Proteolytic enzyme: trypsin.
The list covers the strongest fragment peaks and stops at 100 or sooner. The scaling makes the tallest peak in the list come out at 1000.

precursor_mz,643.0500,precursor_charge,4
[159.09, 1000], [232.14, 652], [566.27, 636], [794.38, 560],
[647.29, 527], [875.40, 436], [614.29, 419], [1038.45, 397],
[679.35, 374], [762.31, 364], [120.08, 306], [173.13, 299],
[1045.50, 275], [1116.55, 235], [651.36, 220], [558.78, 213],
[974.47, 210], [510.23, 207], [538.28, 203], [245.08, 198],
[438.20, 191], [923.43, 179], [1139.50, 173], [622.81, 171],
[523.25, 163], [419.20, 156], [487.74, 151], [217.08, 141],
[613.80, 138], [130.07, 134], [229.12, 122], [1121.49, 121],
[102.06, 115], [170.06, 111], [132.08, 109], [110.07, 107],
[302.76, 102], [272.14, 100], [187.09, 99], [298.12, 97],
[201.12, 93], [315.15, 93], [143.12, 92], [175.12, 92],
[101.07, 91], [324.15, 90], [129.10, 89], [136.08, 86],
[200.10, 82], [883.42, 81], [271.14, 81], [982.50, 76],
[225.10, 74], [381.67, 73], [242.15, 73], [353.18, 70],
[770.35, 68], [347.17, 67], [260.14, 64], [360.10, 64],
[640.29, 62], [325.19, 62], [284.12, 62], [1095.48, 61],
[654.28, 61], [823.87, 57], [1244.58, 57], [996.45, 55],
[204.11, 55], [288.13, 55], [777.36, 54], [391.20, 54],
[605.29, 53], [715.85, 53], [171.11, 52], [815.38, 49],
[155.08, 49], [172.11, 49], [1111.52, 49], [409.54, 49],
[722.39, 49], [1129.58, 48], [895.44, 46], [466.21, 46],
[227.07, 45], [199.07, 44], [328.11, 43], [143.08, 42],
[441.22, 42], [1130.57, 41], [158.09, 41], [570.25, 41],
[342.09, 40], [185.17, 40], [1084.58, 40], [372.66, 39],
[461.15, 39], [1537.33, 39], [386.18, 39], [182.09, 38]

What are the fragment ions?
175.12 y1 +R
232.14 y2 +G
347.17 y3 +D
510.23 y4 +Y
647.29 y5 +H
324.15 y5^2+
762.31 y6 +D
381.67 y6^2+
875.40 y7 +I
438.20 y7^2+
974.47 y8 +V
487.74 y8^2+
1045.50 y9 +A
523.25 y9^2+
1116.55 y10 +A
558.78 y10^2+
1244.58 y11 +Q
622.81 y11^2+
715.85 y12^2+ +W
823.87 y14^2+ +DT
272.14 b2 +RD
419.20 b3 +F
566.27 b4 +F
679.35 b5 +I
794.38 b6 +D
923.43 b7 +E
1038.45 b8 +D
1139.50 b9 +T
570.25 b9^2+
158.09 y1-NH3
315.15 y5-H2O^2+
372.66 y6-H2O^2+
613.80 y11-H2O^2+
614.29 y11-NH3^2+
815.38 y14-NH3^2+
777.36 b6-NH3
1121.49 b9-H2O
654.28 b10-H2O^2+
895.44 b15-H2O^2+
391.20 a3
538.28 a4
651.36 a5
143.08 internal AA
143.12 internal AV-CO
171.11 internal AV
172.11 internal QA-CO
199.07 internal DT-H2O
200.10 internal QA
201.12 internal ID-CO
217.08 internal DT
227.07 internal DE-H2O
229.12 internal ID
242.15 internal AAV
245.08 internal DE
260.14 internal TW-CO
271.14 internal QAA
288.13 internal TW
342.09 internal DED-H2O
360.10 internal DED
461.15 internal DEDT
101.07 imm Q
102.06 imm E
110.07 imm H
120.08 imm F
136.08 imm Y
159.09 imm W

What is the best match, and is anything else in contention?
1. RDFFIDEDTWQAAVIDHYDGR | secure, 99%